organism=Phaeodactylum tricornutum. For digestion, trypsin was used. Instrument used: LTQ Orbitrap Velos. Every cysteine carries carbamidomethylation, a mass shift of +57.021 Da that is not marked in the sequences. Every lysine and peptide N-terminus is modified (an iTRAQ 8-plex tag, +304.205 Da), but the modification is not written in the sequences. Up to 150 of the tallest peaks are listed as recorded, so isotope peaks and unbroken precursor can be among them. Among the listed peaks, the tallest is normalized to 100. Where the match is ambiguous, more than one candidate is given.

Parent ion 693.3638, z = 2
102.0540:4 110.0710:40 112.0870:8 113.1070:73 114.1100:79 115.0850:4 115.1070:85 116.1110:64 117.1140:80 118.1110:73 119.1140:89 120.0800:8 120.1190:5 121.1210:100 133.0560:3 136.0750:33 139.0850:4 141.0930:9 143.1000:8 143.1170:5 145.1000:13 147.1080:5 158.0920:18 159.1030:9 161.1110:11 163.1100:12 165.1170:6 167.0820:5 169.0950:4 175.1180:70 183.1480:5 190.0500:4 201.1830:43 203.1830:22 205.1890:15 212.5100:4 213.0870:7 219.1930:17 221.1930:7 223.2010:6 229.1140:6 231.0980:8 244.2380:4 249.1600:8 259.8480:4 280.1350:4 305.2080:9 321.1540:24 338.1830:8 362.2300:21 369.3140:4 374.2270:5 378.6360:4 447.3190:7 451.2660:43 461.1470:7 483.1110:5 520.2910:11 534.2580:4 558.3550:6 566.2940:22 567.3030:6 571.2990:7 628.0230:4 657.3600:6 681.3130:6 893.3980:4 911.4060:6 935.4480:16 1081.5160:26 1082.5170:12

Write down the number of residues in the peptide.
It contains 9 residues.

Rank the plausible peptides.
  GLTEDDLYR, very strong

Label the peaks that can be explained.
imm(E)	102.0540
imm(R-NH3)	112.0870
reporter ion	113.1070
reporter ion	114.1100
reporter ion	115.1070
reporter ion	116.1110
reporter ion	117.1140
reporter ion	118.1110
reporter ion	119.1140
reporter ion	120.1190
reporter ion	121.1210
imm(Y)	136.0750
y1-NH3	158.0920
y1	175.1180
int(TE-H2O)	213.0870
int(TE)	231.0980
y2-NH3	321.1540
y2	338.1830
b1	362.2300
a2	447.3190
y3	451.2660
int(TEDD)	461.1470
b3-H2O	558.3550
y4	566.2940
y5	681.3130
y7-H2O	893.3980
y7	911.4060
b6	935.4480